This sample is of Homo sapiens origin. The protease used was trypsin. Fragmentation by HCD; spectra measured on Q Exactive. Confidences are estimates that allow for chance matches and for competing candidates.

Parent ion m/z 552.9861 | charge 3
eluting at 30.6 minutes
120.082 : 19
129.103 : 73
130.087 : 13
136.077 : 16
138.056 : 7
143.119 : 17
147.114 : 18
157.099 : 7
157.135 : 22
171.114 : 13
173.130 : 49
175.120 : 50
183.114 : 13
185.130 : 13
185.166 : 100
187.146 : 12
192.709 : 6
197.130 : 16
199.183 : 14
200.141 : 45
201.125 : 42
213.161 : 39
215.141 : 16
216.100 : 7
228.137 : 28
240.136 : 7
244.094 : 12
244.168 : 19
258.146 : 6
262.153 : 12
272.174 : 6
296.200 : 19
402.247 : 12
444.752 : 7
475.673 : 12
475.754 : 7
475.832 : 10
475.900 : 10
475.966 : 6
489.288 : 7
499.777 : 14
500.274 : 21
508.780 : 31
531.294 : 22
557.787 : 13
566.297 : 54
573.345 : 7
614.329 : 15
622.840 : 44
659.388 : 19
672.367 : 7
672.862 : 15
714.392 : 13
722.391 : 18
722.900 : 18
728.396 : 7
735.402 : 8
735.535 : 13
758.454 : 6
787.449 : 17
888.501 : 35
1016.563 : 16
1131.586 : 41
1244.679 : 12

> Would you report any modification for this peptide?
Yes. Mods: deamidation on N6.

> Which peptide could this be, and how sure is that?
VLTVIN[Deamidated]QTQKENLR
Conf.: 0.99
Alternative assignments: none

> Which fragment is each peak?
173.130 is TV-CO internal, 175.120 is y1, 183.114 is TV-H2O internal, 185.166 is a2, 187.146 is LT-CO internal, 197.130 is LT-H2O internal, 200.141 is NL-CO internal, 201.125 is TV internal, 213.161 is b2, 215.141 is LT internal, 216.100 is N[Deamidated]Q-CO internal, 228.137 is NL internal, 240.136 is KE-H2O internal, 244.094 is N[Deamidated]Q internal, 258.146 is KE internal, 296.200 is b3-H2O, 402.247 is y3, 444.752 is y7++, 499.777 is y8-H2O++, 500.274 is y8-NH3++, 508.780 is y8++, 531.294 is y4, 557.787 is y9-NH3++, 566.297 is y9++, 614.329 is y10-NH3++, 622.840 is y10++, 659.388 is y5, 672.367 is y11++, 714.392 is y12-NH3++, 722.900 is y12++, 787.449 is y6, 888.501 is y7, 1016.563 is y8, 1131.586 is y9, 1244.679 is y10

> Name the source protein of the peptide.
Large ribosomal subunit protein uL29 (RPL35, P42766), residues 57 to 70.